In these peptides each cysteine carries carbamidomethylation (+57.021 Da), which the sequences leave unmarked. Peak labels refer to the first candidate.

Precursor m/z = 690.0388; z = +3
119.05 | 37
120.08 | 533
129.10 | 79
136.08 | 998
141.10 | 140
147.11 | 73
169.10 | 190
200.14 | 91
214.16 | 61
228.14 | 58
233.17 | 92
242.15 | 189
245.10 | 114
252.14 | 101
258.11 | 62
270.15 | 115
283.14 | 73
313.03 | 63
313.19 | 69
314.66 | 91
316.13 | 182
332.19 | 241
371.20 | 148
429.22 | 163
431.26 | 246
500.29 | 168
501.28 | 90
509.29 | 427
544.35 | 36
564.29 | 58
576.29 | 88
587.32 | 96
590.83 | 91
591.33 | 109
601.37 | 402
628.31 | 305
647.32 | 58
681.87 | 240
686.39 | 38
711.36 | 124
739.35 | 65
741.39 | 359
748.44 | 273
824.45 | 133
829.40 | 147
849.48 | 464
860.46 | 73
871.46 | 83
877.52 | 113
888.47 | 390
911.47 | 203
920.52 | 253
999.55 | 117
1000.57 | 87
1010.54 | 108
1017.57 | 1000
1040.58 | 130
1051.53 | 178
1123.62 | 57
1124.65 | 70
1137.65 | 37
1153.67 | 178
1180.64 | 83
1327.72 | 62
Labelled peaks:
| m/z | ion |
|---|---|
| 120.08 | imm F |
| 129.10 | y_1-H2O |
| 136.08 | imm Y |
| 141.10 | internal AP-CO |
| 147.11 | y_1 |
| 169.10 | internal AP |
| 214.16 | a_2 |
| 242.15 | b_2 |
| 245.10 | internal PM(ox) |
| 252.14 | internal PAT-H2O |
| 270.15 | internal PAT |
| 313.19 | b_3 |
| 316.13 | internal APM(ox) |
| 332.19 | y_3 |
| 429.22 | internal PM(ox)AL |
| 431.26 | y_4 |
| 509.29 | y_10++ |
| 544.35 | y_5 |
| 576.29 | internal PM(ox)ALF |
| 587.32 | internal PATFGI |
| 590.83 | y_11++ |
| 591.33 | y_11++ isotope |
| 601.37 | y_6 |
| 628.31 | b_6 |
| 739.35 | internal PM(ox)ALFY |
| 741.39 | b_7 |
| 748.44 | y_7 |
| 849.48 | y_8 |
| 888.47 | b_8 |
| 920.52 | y_9 |
| 1017.57 | y_10 |
| 1051.53 | b_9 |
| 1180.64 | y_11 |
| 1327.72 | y_12 |
Leading candidate: LQAPM(ox)ALFYPATFGIVGQK (prob. 0.99)
Formula: C98H150N22O25S
Error: +4.0 ppm
Share of listed intensity explained: 73%
Backbone bonds with an ion: 14 of 18
Source protein: Actin-related protein 8 (ACTR8, Q9H981)
Taxon: Homo sapiens
Order not fixed by the main ion series: L1-Q2, P4-A6, G17-Q18

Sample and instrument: Organism: Homo sapiens. The sample was digested using trypsin. Fragmentation was done with HCD.